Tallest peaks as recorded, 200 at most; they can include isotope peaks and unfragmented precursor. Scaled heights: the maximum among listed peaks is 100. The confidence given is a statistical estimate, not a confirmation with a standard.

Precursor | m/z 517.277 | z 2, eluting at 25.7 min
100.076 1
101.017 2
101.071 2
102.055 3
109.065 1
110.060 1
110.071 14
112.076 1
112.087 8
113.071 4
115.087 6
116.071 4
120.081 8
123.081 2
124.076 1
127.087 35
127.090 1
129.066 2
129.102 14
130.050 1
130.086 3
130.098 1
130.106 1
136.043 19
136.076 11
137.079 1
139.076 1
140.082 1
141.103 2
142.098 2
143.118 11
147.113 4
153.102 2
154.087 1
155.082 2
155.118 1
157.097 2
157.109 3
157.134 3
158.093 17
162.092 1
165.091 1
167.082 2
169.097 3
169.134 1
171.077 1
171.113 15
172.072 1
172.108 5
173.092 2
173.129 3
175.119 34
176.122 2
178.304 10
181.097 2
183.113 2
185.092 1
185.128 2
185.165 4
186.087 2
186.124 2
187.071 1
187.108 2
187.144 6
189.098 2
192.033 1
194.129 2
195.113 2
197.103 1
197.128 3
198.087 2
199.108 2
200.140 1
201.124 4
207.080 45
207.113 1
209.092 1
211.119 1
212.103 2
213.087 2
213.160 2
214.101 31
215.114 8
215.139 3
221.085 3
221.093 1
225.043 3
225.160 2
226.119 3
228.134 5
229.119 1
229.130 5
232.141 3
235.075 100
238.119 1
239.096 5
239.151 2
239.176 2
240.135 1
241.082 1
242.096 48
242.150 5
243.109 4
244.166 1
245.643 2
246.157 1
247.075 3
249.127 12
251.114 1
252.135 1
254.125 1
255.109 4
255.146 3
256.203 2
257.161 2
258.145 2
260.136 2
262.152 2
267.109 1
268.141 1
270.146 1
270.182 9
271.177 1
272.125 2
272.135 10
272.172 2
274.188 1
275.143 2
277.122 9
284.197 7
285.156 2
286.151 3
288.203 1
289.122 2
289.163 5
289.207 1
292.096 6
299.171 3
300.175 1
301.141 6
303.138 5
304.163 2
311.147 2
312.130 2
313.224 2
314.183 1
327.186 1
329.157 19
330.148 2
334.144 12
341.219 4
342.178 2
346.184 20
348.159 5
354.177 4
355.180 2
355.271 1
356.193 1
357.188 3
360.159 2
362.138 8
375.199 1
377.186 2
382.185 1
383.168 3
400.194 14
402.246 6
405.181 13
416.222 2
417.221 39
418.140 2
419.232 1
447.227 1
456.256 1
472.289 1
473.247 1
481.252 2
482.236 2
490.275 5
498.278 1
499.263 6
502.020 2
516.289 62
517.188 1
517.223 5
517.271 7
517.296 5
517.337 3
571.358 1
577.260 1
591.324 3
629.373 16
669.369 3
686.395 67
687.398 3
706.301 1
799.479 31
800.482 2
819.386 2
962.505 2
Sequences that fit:
1. AM(+31.99)IGIVAGGGR (strong, 85%)
Theoretical neutral mass: 1032.5386 Da | Backbone bonds with an ion: 9 of 10 | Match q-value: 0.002 | Protein's organism: Scylla paramamosain | Precursor neutral mass: 1032.539 Da | Residues whose order the peaks leave open: I5-V6
Fragment matches: 235.075 b2; 686.395 y8; 207.080 a2; 417.221 y5; 175.119 y1; 799.479 y9; 346.184 y4; 329.157 y4-NH3; 158.093 y1-NH3; 629.373 y7; 171.113 internal IG; 400.194 y5-NH3; 405.181 b4; 334.144 internal M(+31.99)IG; 249.127 internal M(+31.99)I-CO; 143.118 internal IG-CO; 272.135 y3-NH3; 277.122 internal M(+31.99)I; 270.182 internal GIV; 215.114 y2-NH3; 112.087 imm(R-NH3); 284.197 internal IGI; 499.263 y6-NH3; 348.159 b3; 289.163 y3; 228.134 internal VAG; 185.165 internal IV-CO; 341.219 internal GIVA; 243.109 internal AGGG; 157.109 y1-H2O; 669.369 y8-NH3; 232.141 y2; 687.398 y8 iso1; 213.160 internal IV; 101.071 internal AG-CO; 176.122 y1 iso1; 285.156 internal VAGG; 129.066 internal AG; 330.148 b3-H2O; 800.482 y9 iso1; 377.186 a4; 186.087 internal AGG; 962.505 y10; 473.247 y10-NH3++; 172.072 internal GGG; 447.227 internal M(+31.99)IGI

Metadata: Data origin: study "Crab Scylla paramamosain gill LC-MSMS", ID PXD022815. Taxon: Scylla paramamosain. Protein cleavage by trypsin. Recorded with HCD fragmentation (instrument: Orbitrap Fusion Lumos).